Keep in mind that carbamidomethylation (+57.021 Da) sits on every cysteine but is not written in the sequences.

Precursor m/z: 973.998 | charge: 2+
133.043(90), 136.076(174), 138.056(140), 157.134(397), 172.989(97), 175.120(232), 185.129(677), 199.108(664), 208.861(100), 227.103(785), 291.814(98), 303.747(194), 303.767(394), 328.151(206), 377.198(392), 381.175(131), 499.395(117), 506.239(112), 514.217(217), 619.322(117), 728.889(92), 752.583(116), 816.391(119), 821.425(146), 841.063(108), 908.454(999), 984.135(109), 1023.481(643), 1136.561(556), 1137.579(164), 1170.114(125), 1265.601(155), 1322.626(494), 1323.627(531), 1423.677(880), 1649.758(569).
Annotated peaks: 157.134 (a2) | 175.120 (y1) | 185.129 (b2) | 199.108 (int(PE-CO)) | 227.103 (int(PE)) | 328.151 (int(PET)) | 377.198 (y3) | 506.239 (y4) | 514.217 (int(PETGE)) | 619.322 (y5) | 816.391 (y15-H2O^2) | 821.425 (y7) | 908.454 (y8) | 1023.481 (y9) | 1136.561 (y10) | 1265.601 (y11) | 1322.626 (y12) | 1323.627 (y12 M+1) | 1423.677 (y13) | 1649.758 (y15)
Proposed peptide: LALPETGELDSTTLEAMR (0.99)
Modifications: none | Chemical formula: C82H139N21O31S | Cleavages seen: 13 of 17 | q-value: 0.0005 | Order not shown by the fragments: L1-A2, P4-E5, A16-M17

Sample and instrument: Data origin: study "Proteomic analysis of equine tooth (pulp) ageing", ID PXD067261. The biological source of the sample is Equus caballus. Recorded for this sample: material: dental pulp of cheek tooth; extract: guanidine hydrochloride extract. The sample was digested using trypsin. Instrument: Q Exactive HF.